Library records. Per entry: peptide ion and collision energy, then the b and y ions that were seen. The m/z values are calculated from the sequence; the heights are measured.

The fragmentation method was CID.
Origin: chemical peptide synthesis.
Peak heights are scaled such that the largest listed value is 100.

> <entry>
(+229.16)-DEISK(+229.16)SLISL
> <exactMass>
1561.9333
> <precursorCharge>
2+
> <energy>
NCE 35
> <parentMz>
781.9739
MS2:
345.197 (7) [b1]
474.240 (10) [b2]
516.310 (9) [b5(2+)]
559.827 (25) [b6(2+)]
587.324 (6) [b3]
616.369 (77) [b7(2+)]
672.911 (100) [b8(2+)]
674.356 (4) [b4]
716.427 (37) [b9(2+)]
889.592 (3) [y6]
976.624 (10) [y7]
1031.614 (1) [b5]
1089.708 (9) [y8]
1218.751 (8) [y9]
1231.730 (2) [b7]

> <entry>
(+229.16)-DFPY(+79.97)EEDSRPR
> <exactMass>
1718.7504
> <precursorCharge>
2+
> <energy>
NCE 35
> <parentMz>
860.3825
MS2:
272.172 (6) [y2]
345.197 (46) [b1]
428.273 (2) [y3]
492.266 (27) [b2]
515.305 (73) [y4]
566.227 (1) [y8(2+)]
589.318 (2) [b3]
614.753 (1) [y9(2+)]
630.332 (15) [y5]
688.288 (13) [y10(2+)]
724.800 (6) [b9(2+)]
759.374 (8) [y6]
773.327 (8) [b10(2+)]
832.348 (6) [b4]
888.417 (2) [y7]
961.391 (10) [b5]
1090.433 (13) [b6]
1131.447 (7) [y8]
1205.460 (100) [b7]
1228.499 (23) [y9]
1292.492 (2) [b8]
1375.568 (32) [y10]
1448.593 (6) [b9]
1545.646 (5) [b10]

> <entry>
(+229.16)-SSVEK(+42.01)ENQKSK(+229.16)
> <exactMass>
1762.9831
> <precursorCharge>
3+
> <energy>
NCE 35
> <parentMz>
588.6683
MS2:
232.158 (2) [y2(2+)]
296.205 (1) [y3(2+)]
317.202 (9) [b1]
360.234 (5) [y4(2+)]
376.276 (70) [y1]
401.729 (4) [b5(2+)]
404.234 (11) [b2]
417.256 (8) [y5(2+)]
463.308 (100) [y2]
466.250 (22) [b6(2+)]
481.777 (20) [y6(2+)]
503.303 (24) [b3]
523.272 (7) [b7(2+)]
566.830 (59) [y7(2+)]
587.301 (68) [b8(2+)]
591.403 (70) [y3]
631.351 (16) [y8(2+)]
632.345 (48) [b4]
651.349 (28) [b9(2+)]
680.885 (39) [y9(2+)]
694.865 (9) [b10(2+)]
719.461 (24) [y4]
724.401 (10) [y10(2+)]
802.451 (19) [b5]
833.504 (11) [y5]
931.493 (13) [b6]
962.547 (7) [y6]
1045.536 (9) [b7]
1132.652 (2) [y7]
1173.595 (7) [b8]

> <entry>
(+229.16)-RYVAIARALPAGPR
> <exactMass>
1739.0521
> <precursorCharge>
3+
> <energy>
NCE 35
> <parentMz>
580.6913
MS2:
175.119 (3) [y1]
193.639 (3) [b1(2+)]
249.145 (8) [y5(2+)]
272.172 (3) [y2]
275.171 (1) [b2(2+)]
324.705 (3) [b3(2+)]
329.193 (5) [y3]
341.206 (2) [y7(2+)]
360.224 (6) [b4(2+)]
386.271 (10) [b1]
400.230 (6) [y4]
416.766 (8) [b5(2+)]
419.256 (4) [y8(2+)]
452.284 (12) [b6(2+)]
454.775 (7) [y9(2+)]
497.283 (66) [y5]
511.317 (4) [y10(2+)]
530.335 (58) [b7(2+)]
546.835 (10) [y11(2+)]
549.335 (22) [b2]
565.853 (27) [b8(2+)]
596.370 (10) [y12(2+)]
610.367 (20) [y6]
622.395 (29) [b9(2+)]
648.403 (4) [b3]
670.922 (8) [b10(2+)]
677.901 (69) [y13(2+)]
681.404 (55) [y7]
706.440 (40) [b11(2+)]
719.440 (6) [b4]
734.951 (100) [b12(2+)]
783.478 (88) [b13(2+)]
832.524 (8) [b5]
903.561 (5) [b6]

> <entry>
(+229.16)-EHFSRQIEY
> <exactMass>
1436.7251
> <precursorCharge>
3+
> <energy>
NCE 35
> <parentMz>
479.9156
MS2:
182.081 (20) [y1]
248.639 (5) [b2(2+)]
311.124 (1) [y2]
322.174 (2) [b3(2+)]
359.213 (2) [b1]
365.690 (2) [b4(2+)]
398.203 (3) [y6(2+)]
443.740 (3) [b5(2+)]
471.738 (27) [y7(2+)]
496.272 (9) [b2]
507.770 (3) [b6(2+)]
540.267 (1) [y8(2+)]
552.266 (1) [y4]
564.312 (12) [b7(2+)]
628.833 (100) [b8(2+)]
708.367 (1) [y5]
795.400 (4) [y6]
942.468 (1) [y7]

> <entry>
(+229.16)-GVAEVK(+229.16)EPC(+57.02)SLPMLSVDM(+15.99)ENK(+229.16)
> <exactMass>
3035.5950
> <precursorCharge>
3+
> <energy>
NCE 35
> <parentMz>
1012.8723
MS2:
376.276 (9) [y1]
386.260 (4) [b2]
457.297 (4) [b3]
490.319 (13) [y2]
521.837 (13) [b6(2+)]
586.340 (70) [b4]
619.361 (9) [y3]
685.408 (9) [b5]
704.854 (13) [y10(2+)]
714.900 (13) [b9(2+)]
758.416 (48) [b10(2+)]
766.397 (22) [y4]
814.958 (100) [b11(2+)]
863.484 (13) [b12(2+)]
881.424 (17) [y5]
929.004 (35) [b13(2+)]
980.492 (26) [y6]
985.546 (39) [b14(2+)]
1029.062 (22) [b15(2+)]
1042.666 (9) [b6]
1067.524 (22) [y7]
1078.597 (9) [b16(2+)]
1136.110 (35) [b17(2+)]
1171.709 (26) [b7]
1176.604 (9) [y16(2+)]
1180.608 (9) [y8]
1226.139 (4) [y17(2+)]
1274.149 (13) [b19(2+)]
1290.660 (4) [y18(2+)]
1311.649 (4) [y9]
1326.178 (13) [y19(2+)]
1408.701 (78) [y10]
1628.908 (17) [b11]
1865.901 (4) [y14]

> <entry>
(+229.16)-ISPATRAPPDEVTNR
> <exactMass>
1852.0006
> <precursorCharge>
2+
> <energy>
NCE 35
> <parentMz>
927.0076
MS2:
343.254 (2) [b1]
390.210 (1) [y3]
430.286 (5) [b2]
489.278 (14) [y4]
598.376 (2) [b4]
618.321 (89) [y5]
682.872 (4) [b11(2+)]
699.424 (2) [b5]
712.368 (6) [y13(2+)]
733.348 (3) [y6]
755.884 (5) [y14(2+)]
782.930 (2) [b13(2+)]
830.400 (5) [y7]
839.952 (9) [b14(2+)]
855.525 (19) [b6]
998.490 (11) [y9]
1235.695 (100) [b10]
1364.737 (15) [b11]
1423.729 (1) [y13]
1463.806 (2) [b12]
1564.853 (2) [b13]
1678.896 (9) [b14]

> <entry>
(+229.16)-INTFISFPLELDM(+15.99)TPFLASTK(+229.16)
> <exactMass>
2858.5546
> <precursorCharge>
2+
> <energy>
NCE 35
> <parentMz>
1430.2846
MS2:
457.297 (15) [b2]
558.345 (13) [b3]
564.355 (33) [y3]
635.393 (26) [y4]
678.358 (26) [y10(2+)]
705.413 (46) [b4]
748.477 (24) [y5]
799.421 (2) [y12(2+)]
818.497 (61) [b5]
905.529 (100) [b6]
992.598 (87) [y7]
1052.598 (72) [b7]
1093.646 (4) [y8]
1149.651 (9) [b8]
1240.681 (59) [y9]
1259.161 (2) [y20(2+)]
1262.735 (17) [b9]
1355.708 (30) [y10]
1391.777 (28) [b10]
1468.792 (50) [y11]
1504.861 (22) [b11]
1597.834 (22) [y12]
1619.888 (78) [b12]
1710.919 (9) [y13]
1807.971 (91) [y14]
1867.971 (9) [b14]
1955.040 (28) [y15]